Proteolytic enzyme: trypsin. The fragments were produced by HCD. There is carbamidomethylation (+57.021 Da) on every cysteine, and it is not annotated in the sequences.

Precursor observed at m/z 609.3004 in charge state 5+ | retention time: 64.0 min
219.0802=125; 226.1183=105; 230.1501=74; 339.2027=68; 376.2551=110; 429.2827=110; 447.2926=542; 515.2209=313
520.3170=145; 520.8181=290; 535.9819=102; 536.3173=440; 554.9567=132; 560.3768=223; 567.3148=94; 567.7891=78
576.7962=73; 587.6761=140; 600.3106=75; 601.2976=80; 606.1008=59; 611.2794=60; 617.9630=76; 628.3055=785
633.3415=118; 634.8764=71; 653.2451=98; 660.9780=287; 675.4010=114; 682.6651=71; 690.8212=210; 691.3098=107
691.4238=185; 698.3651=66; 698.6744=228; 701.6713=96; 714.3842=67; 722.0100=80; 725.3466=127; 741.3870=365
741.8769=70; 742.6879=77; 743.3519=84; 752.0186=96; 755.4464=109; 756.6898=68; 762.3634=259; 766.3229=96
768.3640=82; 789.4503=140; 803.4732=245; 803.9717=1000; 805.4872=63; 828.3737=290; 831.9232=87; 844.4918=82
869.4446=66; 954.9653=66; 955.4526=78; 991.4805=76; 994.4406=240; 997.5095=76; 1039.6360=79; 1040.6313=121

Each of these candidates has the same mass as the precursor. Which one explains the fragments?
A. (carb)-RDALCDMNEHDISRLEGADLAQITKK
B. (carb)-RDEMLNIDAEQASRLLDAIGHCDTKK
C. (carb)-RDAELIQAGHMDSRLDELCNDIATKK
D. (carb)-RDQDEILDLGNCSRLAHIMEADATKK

The answer is C. Count of matched b and y ions: 2 for A, 1 for B, 23 for C and 2 for D.

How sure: 0.99
Peaks accounted for: 230.1501 (int. TK), 376.2551 (y3), 429.2827 (y4-H2O), 447.2926 (y4), 515.2209 (b4), 554.9567 (y14³⁺), 560.3768 (y5), 567.7891 (b10²⁺), 600.3106 (a5), 611.2794 (b5-NH3), 617.9630 (b16³⁺), 628.3055 (b5), 660.9780 (b17³⁺), 675.4010 (y6), 682.6651 (y17³⁺), 690.8212 (b12²⁺), 698.6744 (b18³⁺), 701.6713 (y18³⁺), 725.3466 (y19³⁺), 741.3870 (b6), 752.0186 (b19³⁺), 789.4503 (y7), 828.3737 (b21³⁺), 831.9232 (y14²⁺), 869.4446 (b7), 954.9653 (y16²⁺), 997.5095 (b9)